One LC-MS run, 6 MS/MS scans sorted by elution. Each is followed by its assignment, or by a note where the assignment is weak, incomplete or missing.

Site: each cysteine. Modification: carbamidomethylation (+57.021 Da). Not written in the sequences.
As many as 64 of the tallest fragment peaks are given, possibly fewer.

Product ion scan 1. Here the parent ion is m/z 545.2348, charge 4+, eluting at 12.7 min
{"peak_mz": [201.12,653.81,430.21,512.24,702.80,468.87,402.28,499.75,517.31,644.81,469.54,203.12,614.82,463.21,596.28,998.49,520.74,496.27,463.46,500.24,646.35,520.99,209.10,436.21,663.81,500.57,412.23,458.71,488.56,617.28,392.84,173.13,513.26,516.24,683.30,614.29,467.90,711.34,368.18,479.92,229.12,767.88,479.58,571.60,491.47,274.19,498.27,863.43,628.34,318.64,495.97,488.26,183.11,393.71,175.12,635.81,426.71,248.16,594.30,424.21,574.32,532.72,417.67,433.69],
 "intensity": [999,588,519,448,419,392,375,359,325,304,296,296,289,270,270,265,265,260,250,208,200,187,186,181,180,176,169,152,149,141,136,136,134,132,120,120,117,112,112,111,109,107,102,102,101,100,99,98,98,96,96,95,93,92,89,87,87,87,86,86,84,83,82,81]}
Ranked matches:
1) VMHTQCHSTPDS(ph)AEDVRK: 0.85
2) other: 0.15
Precursor mass error: +3.2 ppm
Fragment assignments:
702.80: y12-NH3²⁺
402.28: y3
499.75: y9-H3PO4²⁺
517.31: y4
203.12: a2
998.49: y9-H3PO4
520.74: p-H3PO4⁴⁺
500.24: internal-EDVR
646.35: y5
520.99: p-H3PO4⁴⁺ M+1
368.18: b3
628.34: y5-H2O
393.71: y7-H3PO4²⁺
532.72: b9-H2O²⁺
433.69: y7-H2O²⁺

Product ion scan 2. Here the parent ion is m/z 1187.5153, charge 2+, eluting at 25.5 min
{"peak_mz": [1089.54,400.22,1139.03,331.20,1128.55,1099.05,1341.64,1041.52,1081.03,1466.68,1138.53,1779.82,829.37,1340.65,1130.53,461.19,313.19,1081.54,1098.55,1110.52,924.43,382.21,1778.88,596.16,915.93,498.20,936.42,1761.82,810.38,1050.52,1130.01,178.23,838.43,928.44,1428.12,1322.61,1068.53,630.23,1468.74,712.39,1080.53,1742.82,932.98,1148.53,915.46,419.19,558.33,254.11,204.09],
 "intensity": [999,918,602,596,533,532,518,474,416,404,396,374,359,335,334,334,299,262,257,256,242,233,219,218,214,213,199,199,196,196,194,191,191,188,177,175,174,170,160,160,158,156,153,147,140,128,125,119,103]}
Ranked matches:
1) SPERTEEVLSPDGS(ph)PSKS(ph)PSK: 0.85
2) other: 0.15
Precursor mass error: +0.9 ppm; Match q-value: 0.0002
Fragment assignments:
400.22: y4-H3PO4
1139.03: p-H3PO4²⁺ M+1
331.20: y3
1128.55: b10
1041.52: b9
1466.68: b14-H3PO4
1138.53: p-H3PO4²⁺
829.37: b7
1340.65: b12
313.19: y3-H2O
1778.88: b17-H3PO4
498.20: y4
936.42: y9-H3PO4
810.38: y7
928.44: b8
1322.61: b12-H2O
712.39: y7-H3PO4

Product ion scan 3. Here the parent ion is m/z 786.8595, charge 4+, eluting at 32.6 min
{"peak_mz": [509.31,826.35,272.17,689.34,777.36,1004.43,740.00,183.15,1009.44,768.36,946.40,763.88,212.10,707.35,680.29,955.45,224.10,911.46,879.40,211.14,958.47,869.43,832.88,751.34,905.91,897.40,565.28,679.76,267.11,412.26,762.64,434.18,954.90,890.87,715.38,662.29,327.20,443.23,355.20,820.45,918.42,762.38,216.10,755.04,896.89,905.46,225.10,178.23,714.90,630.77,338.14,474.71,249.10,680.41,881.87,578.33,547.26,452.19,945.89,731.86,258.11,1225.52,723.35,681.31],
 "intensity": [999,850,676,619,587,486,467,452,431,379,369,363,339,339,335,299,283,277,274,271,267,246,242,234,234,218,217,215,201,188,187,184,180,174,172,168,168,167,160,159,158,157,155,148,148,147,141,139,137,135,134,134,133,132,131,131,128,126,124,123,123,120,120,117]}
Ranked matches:
1) EHANIDAQSGSQAPNPSTTIS(ph)PGKS(ph)PPPAK: 0.60
2) EHANIDAQSGSQAPNPSTT(ph)ISPGKS(ph)PPPAK: 0.10
3) EHANIDAQSGSQAPNPS(ph)TTISPGKS(ph)PPPAK: 0.10
4) EHANIDAQSGSQAPNPST(ph)TISPGKS(ph)PPPAK: 0.05
The doubt is over which residue is modified.
Fragment assignments (first sequence):
509.31: y5
1009.44: y19-NH3²⁺
763.88: y15-H3PO4²⁺
680.29: b6
879.40: b8
958.47: y9
869.43: y17-H3PO4²⁺
751.34: b7
565.28: b5
267.11: b2
412.26: y4
434.18: b4-H2O
662.29: b6-H2O
918.42: y17²⁺
762.38: p-H3PO4⁴⁺
338.14: b3
474.71: b9-H2O²⁺
249.10: b2-H2O
578.33: y6-H3PO4
547.26: b5-H2O
452.19: b4

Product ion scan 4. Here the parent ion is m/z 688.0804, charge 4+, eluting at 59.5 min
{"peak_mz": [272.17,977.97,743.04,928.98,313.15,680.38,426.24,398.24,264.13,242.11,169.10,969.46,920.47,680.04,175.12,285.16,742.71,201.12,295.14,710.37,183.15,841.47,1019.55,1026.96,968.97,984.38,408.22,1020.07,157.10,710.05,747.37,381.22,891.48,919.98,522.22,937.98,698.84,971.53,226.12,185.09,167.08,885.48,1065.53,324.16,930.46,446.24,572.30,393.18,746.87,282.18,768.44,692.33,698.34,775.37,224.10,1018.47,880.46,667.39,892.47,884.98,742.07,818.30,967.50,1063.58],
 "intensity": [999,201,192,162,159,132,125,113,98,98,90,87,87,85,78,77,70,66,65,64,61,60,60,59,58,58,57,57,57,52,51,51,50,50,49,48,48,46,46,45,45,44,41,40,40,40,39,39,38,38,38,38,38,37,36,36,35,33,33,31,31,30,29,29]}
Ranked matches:
1) SGPALPPEGTLARS(ph)PSIDS(ph)IQKDPR: 0.15
2) SGPALPPEGTLARS(ph)PS(ph)IDSIQKDPR: 0.15
3) SGPALPPEGT(ph)LARS(ph)PSIDSIQKDPR: 0.15
4) SGPALPPEGTLARSPS(ph)IDS(ph)IQKDPR: 0.05
5) other: 0.50
The doubt is over which residue is modified.
Fragment assignments (first sequence):
272.17: y2
313.15: b4
426.24: b5
398.24: a5
242.11: b3
175.12: y1
285.16: a4
295.14: b4-H2O
408.22: b5-H2O
747.37: b15-H2O²⁺
698.84: b14-H2O²⁺
226.12: internal-GPA
324.16: internal-PPE
282.18: internal-PAL
775.37: y20³⁺
224.10: b3-H2O

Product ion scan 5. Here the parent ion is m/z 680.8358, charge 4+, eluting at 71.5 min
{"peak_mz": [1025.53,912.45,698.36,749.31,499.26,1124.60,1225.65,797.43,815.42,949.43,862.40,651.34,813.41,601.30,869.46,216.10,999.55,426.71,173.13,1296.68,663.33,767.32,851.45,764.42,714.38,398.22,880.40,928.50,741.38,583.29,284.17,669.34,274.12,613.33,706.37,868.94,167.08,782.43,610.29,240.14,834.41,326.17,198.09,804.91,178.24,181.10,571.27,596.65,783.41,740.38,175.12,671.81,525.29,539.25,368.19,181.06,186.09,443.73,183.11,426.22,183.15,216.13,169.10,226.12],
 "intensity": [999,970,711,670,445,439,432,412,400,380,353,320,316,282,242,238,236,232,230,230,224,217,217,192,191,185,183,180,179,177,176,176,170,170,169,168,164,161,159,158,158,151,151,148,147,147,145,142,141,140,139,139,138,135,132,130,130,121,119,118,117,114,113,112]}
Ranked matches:
1) WRS(ph)LGSLSQGSANATVLDVAQTGGHK: 0.95
Precursor mass error: +2.3 ppm; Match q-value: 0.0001
Fragment assignments:
1025.53: y10
912.45: y9
698.36: y7
749.31: b6-H2O
499.26: y5
1124.60: y11
1225.65: y12
797.43: y8
949.43: b8-H2O
862.40: b7-H2O
813.41: y17²⁺
869.46: b8-H3PO4
216.10: internal-SQ
1296.68: y13
767.32: b6
398.22: y4
880.40: b7
741.38: y15²⁺
284.17: y2
669.34: b6-H3PO4
613.33: y12²⁺
868.94: y18-NH3²⁺
782.43: b7-H3PO4
610.29: y6-NH3
198.09: internal-SQ-H2O
804.91: y17-NH3²⁺
525.29: b4-H3PO4
539.25: b9-H2O²⁺
186.09: internal-QG

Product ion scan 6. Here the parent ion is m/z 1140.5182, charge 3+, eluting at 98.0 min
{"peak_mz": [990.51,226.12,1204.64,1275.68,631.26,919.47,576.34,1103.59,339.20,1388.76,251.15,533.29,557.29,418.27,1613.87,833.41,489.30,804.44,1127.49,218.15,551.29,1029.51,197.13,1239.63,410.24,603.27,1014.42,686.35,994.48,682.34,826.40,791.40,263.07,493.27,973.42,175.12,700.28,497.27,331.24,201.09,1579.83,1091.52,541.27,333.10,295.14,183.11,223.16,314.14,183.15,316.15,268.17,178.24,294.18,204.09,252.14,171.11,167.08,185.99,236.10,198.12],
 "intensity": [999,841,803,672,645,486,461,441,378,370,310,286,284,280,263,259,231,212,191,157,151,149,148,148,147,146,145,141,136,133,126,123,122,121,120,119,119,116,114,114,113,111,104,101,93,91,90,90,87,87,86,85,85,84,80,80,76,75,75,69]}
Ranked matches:
1) HLSNVSSTGS(ph)IDM(ox)VDS(ph)PQLATLADEVSASLAK: 0.35
2) HLS(ph)NVSSTGSIDM(ox)VDS(ph)PQLATLADEVSASLAK: 0.20
3) HLS(ph)NVSSTGS(ph)IDM(ox)VDSPQLATLADEVSASLAK: 0.10
4) HLS(ph)NVSS(ph)TGSIDM(ox)VDSPQLATLADEVSASLAK: 0.05
5) other: 0.30
The doubt is over which residue is modified.
Fragment assignments (first sequence):
990.51: y10
226.12: internal-PQ
1204.64: y12
1275.68: y13
631.26: b12-NH3²⁺
919.47: y9
576.34: y6
1103.59: y11
339.20: internal-PQL
1388.76: y14
251.15: b2
533.29: b5-H2O
418.27: y4
1613.87: y16
489.30: y5
804.44: y8
218.15: y2
551.29: b5
410.24: internal-PQLA
826.40: b8
331.24: y3
223.16: a2
198.12: internal-PQ-CO

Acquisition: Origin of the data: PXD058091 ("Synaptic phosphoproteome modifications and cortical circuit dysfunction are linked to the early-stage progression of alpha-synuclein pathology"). Sample from Mus musculus. Protease used: trypsin. Acquisition: HCD on Orbitrap Fusion Lumos.